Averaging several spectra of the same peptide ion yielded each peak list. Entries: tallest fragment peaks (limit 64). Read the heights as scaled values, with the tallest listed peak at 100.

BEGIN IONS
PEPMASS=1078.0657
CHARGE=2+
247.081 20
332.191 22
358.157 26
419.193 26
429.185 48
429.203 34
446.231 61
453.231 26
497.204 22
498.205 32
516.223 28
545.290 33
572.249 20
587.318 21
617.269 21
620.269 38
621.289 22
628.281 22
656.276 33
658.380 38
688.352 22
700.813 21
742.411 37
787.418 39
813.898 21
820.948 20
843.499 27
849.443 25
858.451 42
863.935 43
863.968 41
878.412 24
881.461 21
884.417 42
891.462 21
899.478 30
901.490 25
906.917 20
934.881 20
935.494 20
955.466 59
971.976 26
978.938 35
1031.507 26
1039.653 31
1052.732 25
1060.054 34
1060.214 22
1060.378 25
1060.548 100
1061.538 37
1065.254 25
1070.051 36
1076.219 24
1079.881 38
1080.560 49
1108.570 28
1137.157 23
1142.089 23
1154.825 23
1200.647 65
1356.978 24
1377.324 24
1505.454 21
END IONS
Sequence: DELASTGPLATQLAEIVNQGK
Posterior probability: 99%
Formula: C92H155N25O34 | Calculated mass: 2154.1168 Da | Bond coverage: 12 of 20
Peak labels: 332.191 y3 | 358.157 b3 | 429.203 b4 | 446.231 y4 | 498.205 b5-H2O | 516.223 b5 | 545.290 y5 | 617.269 b6 | 656.276 b7-H2O | 658.380 y6 | 787.418 y7 | 858.451 y8 | 863.968 y17++ | 884.417 b9 | 899.478 y18++ | 955.466 b10 | 1200.647 y11

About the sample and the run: The specimen is from Zea mays. Fragmentation technique: CID.